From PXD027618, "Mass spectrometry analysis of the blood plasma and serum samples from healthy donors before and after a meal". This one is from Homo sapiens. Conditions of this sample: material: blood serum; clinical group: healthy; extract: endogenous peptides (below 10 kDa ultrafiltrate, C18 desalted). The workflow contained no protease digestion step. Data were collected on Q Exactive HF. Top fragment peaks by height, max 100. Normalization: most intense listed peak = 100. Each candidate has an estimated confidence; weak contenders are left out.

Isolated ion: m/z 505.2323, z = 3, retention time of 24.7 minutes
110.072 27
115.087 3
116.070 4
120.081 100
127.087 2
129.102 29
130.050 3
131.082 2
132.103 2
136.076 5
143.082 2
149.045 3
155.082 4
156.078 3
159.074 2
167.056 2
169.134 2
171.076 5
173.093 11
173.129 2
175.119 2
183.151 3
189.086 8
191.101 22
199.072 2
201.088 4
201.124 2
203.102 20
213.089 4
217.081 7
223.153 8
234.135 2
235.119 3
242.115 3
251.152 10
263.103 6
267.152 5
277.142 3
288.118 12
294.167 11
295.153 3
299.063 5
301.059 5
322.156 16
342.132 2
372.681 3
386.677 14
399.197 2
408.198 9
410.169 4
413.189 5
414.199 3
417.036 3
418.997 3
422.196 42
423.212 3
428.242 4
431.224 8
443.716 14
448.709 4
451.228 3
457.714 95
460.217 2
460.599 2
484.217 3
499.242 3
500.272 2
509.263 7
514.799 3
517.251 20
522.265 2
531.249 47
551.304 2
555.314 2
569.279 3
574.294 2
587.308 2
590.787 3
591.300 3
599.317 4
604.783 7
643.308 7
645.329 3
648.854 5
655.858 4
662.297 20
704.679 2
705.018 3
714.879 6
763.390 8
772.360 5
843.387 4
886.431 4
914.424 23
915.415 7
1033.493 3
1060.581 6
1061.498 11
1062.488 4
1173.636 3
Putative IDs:
#1 HRHPDEAAFFDTA 99%
Modifications: none | Elemental formula: C67H92N20O21 | Bonds covered: 9 of 12 | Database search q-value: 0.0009 | Source protein: Fibrinogen alpha chain (FGA, P02671) | Protein positions: 511-523 | Measured neutral mass: 1512.675 Da | Residues the ladder does not order: H1-R2, P4-D5, T12-A13
Fragment ions: 110.072 H immonium | 115.087 int(AA-CO) | 120.081 F immonium | 143.082 int(AA) | 173.093 y2-H2O | 189.086 int(DT-CO) | 191.101 y2 | 199.072 int(DT-H2O) | 201.088 int(EA) | 217.081 int(DT) | 235.119 int(HP) | 263.103 int(FD) | 277.142 b2-NH3 | 288.118 y3-H2O | 294.167 b2 | 322.156 b5++ | 386.677 b6++ | 410.169 int(FFD) | 413.189 b7-H2O++ | 414.199 b3-NH3 | 422.196 b7++ | 431.224 b3 | 448.709 b8-H2O++ | 457.714 b8++ | 531.249 b9++ | 604.783 b10++ | 643.308 b5 | 662.297 b11++ | 843.387 b7 | 886.431 a8 | 914.424 b8 | 1033.493 a9 | 1061.498 b9